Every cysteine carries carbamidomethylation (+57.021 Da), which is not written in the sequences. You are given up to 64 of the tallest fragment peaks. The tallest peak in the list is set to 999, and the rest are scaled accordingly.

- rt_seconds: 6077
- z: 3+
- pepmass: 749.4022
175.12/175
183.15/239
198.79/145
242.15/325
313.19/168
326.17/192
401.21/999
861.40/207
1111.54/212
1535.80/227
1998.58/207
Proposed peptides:
1. IQATSPIPLDVHLMITDPER, 90%
Modified residues: none | Calculated mass: 2245.1777 Da | Precursor error: +3.2 ppm | Cleavages seen: 7 of 19 | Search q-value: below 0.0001 | Stretches of unproven order: I1-Q2, T4-I7, P8-V11, H12-L13, M14-D17, P18-E19
Annotated peaks: y1 175.12; y3 401.21; y7 861.40; y9 1111.54; y13 1535.80; b2 242.15; b3 313.19; internal-PLD 326.17

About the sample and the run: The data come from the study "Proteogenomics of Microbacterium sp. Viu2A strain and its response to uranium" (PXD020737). The analysed material came from Microbacterium sp. Sample conditions: strain: Viu2A. Enzyme: trypsin. Mass spectrometer used: Q Exactive HF.